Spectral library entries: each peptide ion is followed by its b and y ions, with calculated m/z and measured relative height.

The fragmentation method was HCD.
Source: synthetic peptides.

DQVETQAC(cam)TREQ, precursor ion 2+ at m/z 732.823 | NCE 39
147.076 (3) y1; 244.093 (100) b2; 276.119 (1) y2; 343.161 (11) b3; 432.220 (6) y3; 472.204 (3) b4; 533.268 (9) y4; 573.251 (1) b5;
693.298 (12) y5; 701.310 (1) b6; 764.336 (21) y6; 772.347 (1) b7; 892.394 (11) y7; 932.378 (1) b8; 993.442 (20) y8; 1122.484 (19) y9;
1189.527 (1) b10; 1221.553 (8) y10

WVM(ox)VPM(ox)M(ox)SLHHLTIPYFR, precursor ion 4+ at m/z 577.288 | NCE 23
175.119 (1) y1; 286.155 (15) b2; 291.655 (62) y4(2+); 322.187 (1) y2; 348.197 (6) y5(2+); 433.190 (9) b3; 485.251 (7) y3; 504.238 (2) b12(3+);
523.793 (1) y8(2+); 532.259 (27) b4; 537.921 (16) b13(3+); 575.616 (8) b14(3+); 582.303 (100) y4; 592.297 (28) y14(3+); 625.320 (12) y15(3+); 648.864 (5) y10(2+);
674.332 (40) y16(3+); 692.380 (8) y11(2+); 695.388 (9) y5; 699.312 (5) b11(2+); 707.354 (13) y17(3+); 711.344 (4) b17(3+); 755.854 (5) b12(2+); 765.898 (14) y12(2+);
796.435 (7) y6; 806.378 (18) b13(2+); 862.920 (10) b14(2+); 887.942 (21) y14(2+); 909.519 (2) y7

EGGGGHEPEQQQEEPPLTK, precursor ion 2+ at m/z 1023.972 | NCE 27
147.113 (1) y1; 248.160 (8) y2; 458.297 (10) y4; 495.195 (18) b6; 555.350 (100) y5; 624.237 (64) b7; 684.393 (11) y6; 721.290 (1) b8;
746.800 (2) b14(2+); 776.878 (1) y13(2+); 795.327 (1) b15(2+); 813.435 (6) y7; 843.853 (1) b16(2+); 845.408 (10) y14(2+); 850.333 (5) b9; 873.918 (5) y15(2+);
900.395 (3) b17(2+); 902.429 (3) y16(2+); 930.940 (10) y17(2+); 941.494 (5) y8; 950.919 (8) b18(2+); 959.451 (10) y18(2+); 978.391 (6) b10; 1069.552 (4) y9;
1106.450 (7) b11; 1197.611 (5) y10; 1234.508 (5) b12; 1326.654 (1) y11; 1363.551 (12) b13; 1423.706 (68) y12; 1492.594 (61) b14; 1552.749 (13) y13;
1589.646 (4) b15; 1799.783 (2) b17

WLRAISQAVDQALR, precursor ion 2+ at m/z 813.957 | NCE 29
175.119 (32) y1; 288.203 (3) y2; 300.171 (4) b2; 359.240 (3) y3; 456.272 (10) b3; 487.299 (100) y4; 513.298 (3) b9(2+); 664.376 (5) y12(2+);
772.431 (4) y7; 900.490 (6) y8; 926.521 (3) b8; 987.522 (20) y9; 1025.589 (10) b9; 1100.606 (4) y10; 1140.616 (79) b10; 1171.643 (15) y11;
1268.675 (3) b11; 1452.796 (12) b13

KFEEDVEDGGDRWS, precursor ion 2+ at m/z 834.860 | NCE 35
276.171 (15) b2; 292.129 (3) y2; 405.213 (12) b3; 448.230 (35) y3; 534.256 (6) b4; 563.257 (3) y4; 620.279 (6) y5; 649.283 (13) b5;
677.300 (100) y6; 689.299 (5) b12(2+); 748.351 (4) b6; 782.339 (2) b13(2+); 792.327 (27) y7; 877.394 (2) b7; 921.370 (35) y8; 992.421 (4) b8;
1020.438 (38) y9; 1135.465 (26) y10; 1264.508 (20) y11; 1393.550 (22) y12; 1540.619 (9) y13

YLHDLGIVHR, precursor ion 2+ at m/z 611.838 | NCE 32
175.119 (29) y1; 277.155 (8) b2; 312.178 (7) y2; 411.246 (11) y3; 414.214 (18) b3; 473.764 (100) y8(2+); 524.330 (5) y4; 529.241 (16) b4;
530.307 (11) y9(2+); 581.352 (33) y5; 642.325 (5) b5; 694.436 (39) y6; 699.346 (3) b6; 809.463 (59) y7; 812.430 (2) b7; 946.522 (27) y8

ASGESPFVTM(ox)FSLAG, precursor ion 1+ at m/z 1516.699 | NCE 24
494.261 (4) y5; 641.296 (4) y6; 676.294 (5) b7; 742.344 (33) y7; 775.362 (48) b8; 841.412 (9) y8; 876.410 (24) b9; 1023.445 (28) b10;
1085.534 (59) y10; 1170.514 (48) b11; 1172.566 (19) y11; 1257.546 (38) b12; 1358.630 (15) y13; 1370.630 (65) b13; 1441.667 (100) b14

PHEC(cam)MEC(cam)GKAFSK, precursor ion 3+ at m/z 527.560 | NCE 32
147.113 (89) y1; 234.145 (40) y2; 235.119 (100) b2; 364.162 (21) b3; 381.213 (35) y3; 399.202 (48) y7(2+); 452.250 (32) y4; 524.192 (38) b4;
600.733 (20) b10(2+); 609.259 (31) y10(2+); 637.367 (49) y6; 673.781 (46) y11(2+); 742.310 (94) y12(2+); 784.275 (31) b6; 797.397 (43) y7